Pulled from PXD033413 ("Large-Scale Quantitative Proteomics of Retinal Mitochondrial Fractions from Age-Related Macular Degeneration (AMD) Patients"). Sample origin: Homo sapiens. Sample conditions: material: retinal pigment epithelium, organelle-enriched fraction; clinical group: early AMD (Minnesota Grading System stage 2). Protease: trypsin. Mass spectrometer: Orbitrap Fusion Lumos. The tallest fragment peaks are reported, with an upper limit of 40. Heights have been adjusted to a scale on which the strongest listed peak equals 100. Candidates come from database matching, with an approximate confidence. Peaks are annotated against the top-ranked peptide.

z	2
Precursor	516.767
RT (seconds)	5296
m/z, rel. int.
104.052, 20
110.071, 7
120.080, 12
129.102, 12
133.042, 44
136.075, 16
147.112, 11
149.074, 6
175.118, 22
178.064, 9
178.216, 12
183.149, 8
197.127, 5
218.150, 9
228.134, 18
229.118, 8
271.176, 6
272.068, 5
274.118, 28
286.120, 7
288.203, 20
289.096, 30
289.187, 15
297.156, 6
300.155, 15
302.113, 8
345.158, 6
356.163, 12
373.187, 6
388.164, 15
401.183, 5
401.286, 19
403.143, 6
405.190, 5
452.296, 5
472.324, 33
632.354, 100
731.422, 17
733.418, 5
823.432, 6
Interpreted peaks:
mz,ion
175.118,y1 +R
288.203,y2 +L
401.286,y3 +L
472.324,y4 +A
632.354,y5 +C(cam)
731.422,y6 +V
302.113,b3 +D(-h2o)GF
401.183,b4 +V
271.176,y2-17
274.118,a3
373.187,a4
345.158,int. C(cam)AL
120.080,imm F
133.042,imm C(cam)
Best candidate: D(-h2o)GFVC(cam)ALLR
Match probability: 0.85
Not ruled out: none
Modifications: dehydration on D1 and carbamidomethylation on C5
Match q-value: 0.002
Source protein: Protein THEM6 (THEM6, Q8WUY1)
Location: 142-150
Measured neutral mass: 1031.519 Da
Order not shown by the fragments: D1-F3